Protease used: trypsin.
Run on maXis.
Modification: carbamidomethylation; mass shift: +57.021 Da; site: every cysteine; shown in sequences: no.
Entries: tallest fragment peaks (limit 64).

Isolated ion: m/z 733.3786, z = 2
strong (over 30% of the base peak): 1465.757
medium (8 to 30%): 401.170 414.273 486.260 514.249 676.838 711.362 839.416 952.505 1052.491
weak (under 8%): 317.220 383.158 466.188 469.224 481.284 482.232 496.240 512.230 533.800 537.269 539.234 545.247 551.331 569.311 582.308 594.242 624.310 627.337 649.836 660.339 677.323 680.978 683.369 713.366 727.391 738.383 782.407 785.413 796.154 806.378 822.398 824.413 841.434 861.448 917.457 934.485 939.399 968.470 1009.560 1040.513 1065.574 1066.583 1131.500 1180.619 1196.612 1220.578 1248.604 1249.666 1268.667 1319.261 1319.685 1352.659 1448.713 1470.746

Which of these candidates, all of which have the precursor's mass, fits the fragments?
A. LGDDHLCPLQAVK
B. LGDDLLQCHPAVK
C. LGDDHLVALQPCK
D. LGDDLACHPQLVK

(B)
For the b and y ions, the match counts are 7 for A, 14 for B, 6 for C and 8 for D.

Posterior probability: 99%
Peak labels:
y3 317.220
b4-H2O 383.158
b4 401.170
y4 414.273
int CHPA 466.188
a5 486.260
b5-H2O 496.240
b5 514.249
y5 551.331
b6 627.337
y12²⁺ 676.838
y6 711.362
y7-NH3 822.398
y7 839.416
y8 952.505
b9 1052.491
y10 1180.619
b11 1220.578
y12 1352.659
prec 1465.757